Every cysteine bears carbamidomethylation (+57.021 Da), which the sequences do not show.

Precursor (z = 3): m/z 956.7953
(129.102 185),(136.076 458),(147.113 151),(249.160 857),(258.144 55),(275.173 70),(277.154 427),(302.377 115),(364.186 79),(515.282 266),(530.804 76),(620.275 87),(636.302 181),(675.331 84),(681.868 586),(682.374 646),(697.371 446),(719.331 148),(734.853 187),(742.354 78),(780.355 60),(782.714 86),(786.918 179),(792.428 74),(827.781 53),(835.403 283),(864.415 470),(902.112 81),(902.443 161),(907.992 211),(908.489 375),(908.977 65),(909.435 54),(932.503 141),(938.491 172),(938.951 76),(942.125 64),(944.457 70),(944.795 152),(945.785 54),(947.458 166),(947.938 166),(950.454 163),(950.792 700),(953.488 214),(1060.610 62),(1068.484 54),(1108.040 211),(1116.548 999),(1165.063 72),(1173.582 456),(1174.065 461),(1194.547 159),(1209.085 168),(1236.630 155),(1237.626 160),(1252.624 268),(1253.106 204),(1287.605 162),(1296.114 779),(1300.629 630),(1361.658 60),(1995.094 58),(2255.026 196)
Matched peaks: 129.102 (y1-H2O) | 136.076 (imm. Y) | 147.113 (y1) | 249.160 (a2) | 258.144 (y2-NH3) | 275.173 (y2) | 277.154 (b2) | 364.186 (b3) | 530.804 (y9²⁺) | 636.302 (b6) | 835.403 (y23³⁺) | 864.415 (y24³⁺) | 902.112 (y25³⁺) | 902.443 (y25³⁺ 13C) | 932.503 (y8) | 950.454 (precursor-H2O³⁺) | 950.792 (precursor-NH3³⁺) | 953.488 (y17²⁺) | 1060.610 (y9) | 1068.484 (b20²⁺) | 1108.040 (y20-NH3²⁺) | 1116.548 (y20²⁺) | 1165.063 (y21-NH3²⁺) | 1173.582 (y21²⁺) | 1209.085 (y22²⁺) | 1252.624 (y23²⁺) | 1287.605 (y24-NH3²⁺) | 1296.114 (y24²⁺)
Candidate: YLSSANPNDNRTSSNADKSLQESLQK isolated at M+1 (probable)
Mods: none
Molecular formula: C117H191N37O47
Calculated mass: 2866.3693 Da
Explained intensity: 54%
From protein: Rho-associated protein kinase 1 (ROCK1, Q13464)
Residues: 405-430

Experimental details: Sampled organism(s): Homo sapiens. Sample conditions: material: cultured breast cancer cells. Proteins were proteolysed with trypsin. Precursor fragmentation: HCD.